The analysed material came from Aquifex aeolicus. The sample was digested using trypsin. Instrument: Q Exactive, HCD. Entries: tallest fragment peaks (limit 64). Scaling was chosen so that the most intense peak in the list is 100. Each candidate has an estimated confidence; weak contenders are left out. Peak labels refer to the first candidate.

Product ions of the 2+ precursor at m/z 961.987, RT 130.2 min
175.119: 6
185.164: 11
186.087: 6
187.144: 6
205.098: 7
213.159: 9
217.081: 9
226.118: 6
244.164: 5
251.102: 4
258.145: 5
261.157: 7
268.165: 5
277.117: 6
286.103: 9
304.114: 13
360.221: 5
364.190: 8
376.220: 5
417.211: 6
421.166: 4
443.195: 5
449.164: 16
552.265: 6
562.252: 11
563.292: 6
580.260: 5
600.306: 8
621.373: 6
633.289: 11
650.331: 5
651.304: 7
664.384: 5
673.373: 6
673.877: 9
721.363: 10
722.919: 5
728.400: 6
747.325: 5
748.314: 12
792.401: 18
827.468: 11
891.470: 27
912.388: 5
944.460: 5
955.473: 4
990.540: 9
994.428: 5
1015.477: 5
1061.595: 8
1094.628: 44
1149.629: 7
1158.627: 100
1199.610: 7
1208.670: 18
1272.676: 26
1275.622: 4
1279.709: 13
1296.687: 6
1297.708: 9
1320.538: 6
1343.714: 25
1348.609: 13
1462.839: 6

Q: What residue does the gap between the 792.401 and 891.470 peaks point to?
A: They sit 99.069 apart, and that matches valine (V) (residue mass 99.068).

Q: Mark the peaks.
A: y_1 (175.119), internal-AN (186.087), b_2 (217.081), internal-SY (251.102), internal-PAV (268.165), b_3-H2O (286.103), b_3 (304.114), b_4-H2O (449.164), a_5 (552.265), b_5-H2O (562.252), y_5 (563.292), b_5 (580.260), b_6-H2O (633.289), y_6 (650.331), b_6 (651.304), y_7 (721.363), y_8-CH4SO (728.400), b_7-H2O (747.325), b_7-NH3 (748.314), y_8 (792.401), y_9-CH4SO (827.468), y_9 (891.470), y_10 (990.540), b_10-NH3 (1015.477), y_12-CH4SO (1094.628), y_12 (1158.627), y_13-CH4SO (1208.670), y_13 (1272.676), y_14-CH4SO (1279.709), y_14 (1343.714)

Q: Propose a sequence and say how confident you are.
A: SESYLANPAVVAASAIM(+15.99)GR
Estimated confidence: 99%
Also possible: n/a

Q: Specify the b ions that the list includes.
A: b2, b3, b5 and b6.

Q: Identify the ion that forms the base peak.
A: m/z 1158.627 = y_12; the last 12 residues (PAVVAASAIMGR), charge 1+.

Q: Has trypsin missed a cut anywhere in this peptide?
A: There are none.